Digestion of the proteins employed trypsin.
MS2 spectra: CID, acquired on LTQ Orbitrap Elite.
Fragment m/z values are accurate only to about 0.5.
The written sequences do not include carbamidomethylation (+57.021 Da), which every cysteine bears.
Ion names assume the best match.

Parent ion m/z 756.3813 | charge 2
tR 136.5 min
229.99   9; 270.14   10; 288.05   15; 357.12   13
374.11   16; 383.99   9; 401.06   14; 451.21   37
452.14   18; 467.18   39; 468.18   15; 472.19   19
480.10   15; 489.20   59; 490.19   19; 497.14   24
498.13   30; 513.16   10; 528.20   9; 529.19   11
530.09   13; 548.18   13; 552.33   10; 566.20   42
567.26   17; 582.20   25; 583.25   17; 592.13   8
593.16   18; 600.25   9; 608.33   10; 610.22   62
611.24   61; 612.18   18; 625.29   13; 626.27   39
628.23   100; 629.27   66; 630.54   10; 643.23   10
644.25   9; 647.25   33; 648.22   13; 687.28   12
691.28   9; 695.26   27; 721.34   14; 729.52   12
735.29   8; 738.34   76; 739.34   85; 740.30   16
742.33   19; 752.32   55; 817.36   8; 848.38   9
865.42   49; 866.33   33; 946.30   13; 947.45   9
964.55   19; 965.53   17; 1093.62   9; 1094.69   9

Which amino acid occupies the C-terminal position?
R, arginine.

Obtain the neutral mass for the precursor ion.
1510.748 Da = 2 × (m/z − 1.00728).

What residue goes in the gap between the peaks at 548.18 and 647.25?
Measured gap 99.07 versus residue mass 99.07: a match to valine (V).

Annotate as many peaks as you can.
- 270.14: y2-H2O+
- 288.05: b3-H2O+ or y2+
- 401.06: b4-H2O+
- 451.21: y3+
- 530.09: b5-H2O+
- 548.18: b5+
- 566.20: y4+
- 567.26: y4+ 13C
- 647.25: b6+
- 648.22: b6+ 13C
- 695.26: y5+
- 735.29: y6-NH3+
- 742.33: b7-H2O+
- 752.32: y6+
- 817.36: b8+
- 848.38: y7-NH3+
- 865.42: y7+
- 866.33: y7+ 13C
- 964.55: y8+
- 1093.62: y9+

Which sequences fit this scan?
SSMLEVLGEDYIR (prob. 0.99)

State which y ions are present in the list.
y3, y4, y5, y6, y7, y8 and y9.

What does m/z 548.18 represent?
m/z 548.18 is due to b5+, that is, the first 5 residues (SSMLE), charge 1+.

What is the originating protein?
Dipeptide transport system permease protein DppB (dppB, P0AEG0), residues 226 to 238.